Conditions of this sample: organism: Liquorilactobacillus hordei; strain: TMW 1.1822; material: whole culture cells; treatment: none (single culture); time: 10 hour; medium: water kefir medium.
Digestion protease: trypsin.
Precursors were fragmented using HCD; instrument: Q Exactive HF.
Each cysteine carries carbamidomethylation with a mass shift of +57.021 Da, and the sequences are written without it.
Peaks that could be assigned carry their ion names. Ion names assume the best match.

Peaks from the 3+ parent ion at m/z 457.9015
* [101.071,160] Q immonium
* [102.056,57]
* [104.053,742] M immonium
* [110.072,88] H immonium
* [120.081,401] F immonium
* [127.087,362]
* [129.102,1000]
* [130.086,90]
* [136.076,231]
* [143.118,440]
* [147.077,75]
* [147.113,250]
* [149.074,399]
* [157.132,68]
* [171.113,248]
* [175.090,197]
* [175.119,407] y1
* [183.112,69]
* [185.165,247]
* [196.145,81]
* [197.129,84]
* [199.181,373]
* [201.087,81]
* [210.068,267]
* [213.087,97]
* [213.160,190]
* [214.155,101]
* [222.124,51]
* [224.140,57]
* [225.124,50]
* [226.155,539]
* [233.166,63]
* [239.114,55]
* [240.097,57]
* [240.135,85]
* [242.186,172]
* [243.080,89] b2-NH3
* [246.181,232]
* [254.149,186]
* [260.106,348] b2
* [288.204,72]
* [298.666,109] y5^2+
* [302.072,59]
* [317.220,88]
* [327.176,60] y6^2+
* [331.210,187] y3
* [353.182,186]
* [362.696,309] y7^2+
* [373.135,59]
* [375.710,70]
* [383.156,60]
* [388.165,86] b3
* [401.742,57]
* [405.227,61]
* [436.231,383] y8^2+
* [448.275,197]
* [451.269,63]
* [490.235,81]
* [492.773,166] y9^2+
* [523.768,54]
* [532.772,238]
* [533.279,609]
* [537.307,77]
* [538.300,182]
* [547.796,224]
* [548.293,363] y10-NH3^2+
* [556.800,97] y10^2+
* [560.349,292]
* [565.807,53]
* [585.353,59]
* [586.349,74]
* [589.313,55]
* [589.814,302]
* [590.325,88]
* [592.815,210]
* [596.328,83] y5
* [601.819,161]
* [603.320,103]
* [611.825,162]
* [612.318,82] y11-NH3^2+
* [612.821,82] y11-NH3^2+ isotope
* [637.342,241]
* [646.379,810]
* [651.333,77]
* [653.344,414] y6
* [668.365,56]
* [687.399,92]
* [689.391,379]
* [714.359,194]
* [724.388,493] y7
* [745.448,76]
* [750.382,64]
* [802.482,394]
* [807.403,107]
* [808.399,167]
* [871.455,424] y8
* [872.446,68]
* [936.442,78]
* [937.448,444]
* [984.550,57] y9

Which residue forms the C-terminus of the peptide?
Arginine, symbol R.

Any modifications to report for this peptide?
No modification to report.

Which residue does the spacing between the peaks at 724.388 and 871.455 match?
Observed 147.067, residue mass 147.068, matched to phenylalanine (F).

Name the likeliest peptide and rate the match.
MQQLFAGHQGVR
Confidence: confident
Next best: none in contention

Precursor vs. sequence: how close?
The theoretical m/z is 457.9032, which gives an error of -3.7 ppm.